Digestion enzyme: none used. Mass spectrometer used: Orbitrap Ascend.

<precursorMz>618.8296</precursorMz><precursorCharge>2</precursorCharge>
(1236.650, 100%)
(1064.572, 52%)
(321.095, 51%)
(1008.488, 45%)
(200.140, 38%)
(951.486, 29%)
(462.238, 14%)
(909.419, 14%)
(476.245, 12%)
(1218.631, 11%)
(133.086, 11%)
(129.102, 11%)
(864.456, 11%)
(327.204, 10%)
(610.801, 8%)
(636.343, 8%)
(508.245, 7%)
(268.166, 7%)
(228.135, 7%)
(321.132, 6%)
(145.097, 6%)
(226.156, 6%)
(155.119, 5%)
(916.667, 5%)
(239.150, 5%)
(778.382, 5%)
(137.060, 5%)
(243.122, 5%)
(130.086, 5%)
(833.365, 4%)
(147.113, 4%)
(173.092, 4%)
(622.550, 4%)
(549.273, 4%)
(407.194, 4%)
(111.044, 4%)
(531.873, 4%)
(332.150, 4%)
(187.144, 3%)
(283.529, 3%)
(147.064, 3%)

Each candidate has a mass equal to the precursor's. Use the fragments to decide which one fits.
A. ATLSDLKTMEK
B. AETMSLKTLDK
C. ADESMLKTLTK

(A)
Matches among the b and y ions: 9 for A, 1 for B and 1 for C.

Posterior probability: 0.99
Annotated peaks:
mz,ion
129.102,y1-H2O
130.086,y1-NH3
145.097,a2
147.113,y1
173.092,b2
268.166,b3-H2O
407.194,y3
476.245,y8^2
508.245,y4
636.343,y5
864.456,y7
951.486,y8
1064.572,y9
1236.650,prec